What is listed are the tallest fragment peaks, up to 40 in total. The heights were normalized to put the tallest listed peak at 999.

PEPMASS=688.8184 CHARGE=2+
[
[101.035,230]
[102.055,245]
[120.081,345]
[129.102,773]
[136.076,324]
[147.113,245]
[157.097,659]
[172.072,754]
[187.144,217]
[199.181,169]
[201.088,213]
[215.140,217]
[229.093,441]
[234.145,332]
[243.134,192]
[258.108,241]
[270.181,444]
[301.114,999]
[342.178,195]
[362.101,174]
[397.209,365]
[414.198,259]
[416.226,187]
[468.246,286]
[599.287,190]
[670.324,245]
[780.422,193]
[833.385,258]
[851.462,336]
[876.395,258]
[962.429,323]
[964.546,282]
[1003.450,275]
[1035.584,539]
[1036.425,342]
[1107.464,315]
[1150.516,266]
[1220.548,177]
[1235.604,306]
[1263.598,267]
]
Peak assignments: {"y1 +K": 147.11, "y8": 876.40, "y9 +C(cam)": 1036.43, "y10 +A": 1107.46, "y11 +L": 1220.55, "b1 +(carb)-I": 157.10, "b2 +L": 270.18, "a1": 129.10, "Imm-E": 102.06}
Putative peptide: (carb)-ILAC(cam)DDLDEAAK (prob. 0.35) / something else (prob. 0.65)
Measured neutral mass: 1375.622 Da

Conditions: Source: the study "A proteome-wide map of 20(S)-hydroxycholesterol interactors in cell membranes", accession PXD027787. The sample analysed here came from Mus musculus. Recorded for this sample: strain: NIH3T3; material: cell lysate; extract: biotinylated 20(S)-hydroxycholesterol probe pulldown. Proteins were digested with trypsin. Ions fragmented via HCD.